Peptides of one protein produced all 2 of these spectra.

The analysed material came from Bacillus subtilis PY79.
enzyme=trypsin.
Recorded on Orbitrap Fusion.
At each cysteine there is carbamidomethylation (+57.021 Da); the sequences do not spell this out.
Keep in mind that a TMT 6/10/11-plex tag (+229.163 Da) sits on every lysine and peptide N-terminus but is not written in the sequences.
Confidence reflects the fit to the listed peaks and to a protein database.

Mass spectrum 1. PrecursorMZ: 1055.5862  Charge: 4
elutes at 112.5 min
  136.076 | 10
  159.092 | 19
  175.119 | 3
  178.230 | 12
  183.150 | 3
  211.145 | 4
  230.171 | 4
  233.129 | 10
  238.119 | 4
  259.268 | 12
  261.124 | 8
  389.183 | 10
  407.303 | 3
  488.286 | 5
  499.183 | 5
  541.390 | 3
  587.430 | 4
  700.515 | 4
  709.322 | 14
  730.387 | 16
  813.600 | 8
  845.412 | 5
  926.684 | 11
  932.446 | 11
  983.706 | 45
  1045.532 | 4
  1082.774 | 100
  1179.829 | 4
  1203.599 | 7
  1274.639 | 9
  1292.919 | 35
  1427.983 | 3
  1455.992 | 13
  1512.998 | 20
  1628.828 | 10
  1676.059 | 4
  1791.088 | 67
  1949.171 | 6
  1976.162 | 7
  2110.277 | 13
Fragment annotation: [(175.119, "y1+"), (488.286, "y4+"), (730.387, "y6+"), (845.412, "y7+"), (932.446, "y8+"), (1045.532, "y9+"), (1203.599, "y11+"), (1274.639, "y12+"), (1628.828, "y16+"), (587.430, "b1+"), (700.515, "b2+"), (813.600, "b3+"), (407.303, "b3++"), (926.684, "b4+"), (983.706, "b5+"), (1082.774, "b6+"), (1179.829, "b7+"), (1292.919, "b8+"), (1512.998, "b10+"), (1676.059, "b11+"), (1791.088, "b12+"), (183.150, "internal PL-CO"), (211.145, "internal PL"), (233.129, "internal PY-CO"), (261.124, "internal PY"), (389.183, "internal PYQ"), (499.183, "internal YGYD"), (709.322, "internal PLYGYD"), (136.076, "imm(Y)"), (159.092, "imm(W)"), (230.171, "intact tag")]
Candidate: KIIIGVPLYGYDWIIPYQPGTVASAISN(deam)QNAIER
P(correct): 0.95

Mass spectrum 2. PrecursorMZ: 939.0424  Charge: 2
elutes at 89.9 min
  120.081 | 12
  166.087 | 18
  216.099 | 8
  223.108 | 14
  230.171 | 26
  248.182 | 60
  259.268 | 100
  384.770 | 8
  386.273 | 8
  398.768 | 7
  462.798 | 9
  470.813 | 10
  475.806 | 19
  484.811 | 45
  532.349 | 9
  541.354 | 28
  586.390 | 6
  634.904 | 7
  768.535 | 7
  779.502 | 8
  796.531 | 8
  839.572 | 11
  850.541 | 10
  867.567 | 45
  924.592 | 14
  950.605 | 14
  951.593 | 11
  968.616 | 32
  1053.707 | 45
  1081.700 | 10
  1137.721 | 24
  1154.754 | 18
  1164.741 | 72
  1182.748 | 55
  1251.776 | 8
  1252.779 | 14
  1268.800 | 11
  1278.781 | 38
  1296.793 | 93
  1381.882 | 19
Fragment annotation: [(166.087, "y1+"), (223.108, "y2+"), (386.273, "b1+"), (586.390, "b3+"), (796.531, "b5+"), (867.567, "b6+"), (968.616, "b7+"), (1081.700, "b8+"), (541.354, "b8++"), (1182.748, "b9+"), (1296.793, "b10+"), (779.502, "b5-NH3+"), (850.541, "b6-NH3+"), (950.605, "b7-H2O+"), (951.593, "b7-NH3+"), (532.349, "b8-H2O++"), (1164.741, "b9-H2O+"), (1278.781, "b10-H2O+"), (768.535, "a5+"), (839.572, "a6+"), (1053.707, "a8+"), (1154.754, "a9+"), (1268.800, "a10+"), (216.099, "internal TN"), (120.081, "imm(F)"), (230.171, "intact tag")]
Candidate: RVTPLATITNLTSGGF
P(correct): 0.99

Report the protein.
Putative sporulation-specific glycosylase YdhD (ydhD, O05495).

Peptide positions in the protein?
RVTPLATITNLTSGGF (158-173), KIIIGVPLYGYDWIIPYQPGTVASAISNQNAIER (308-341).

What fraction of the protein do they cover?
12% coverage, from 50 of 420 residues.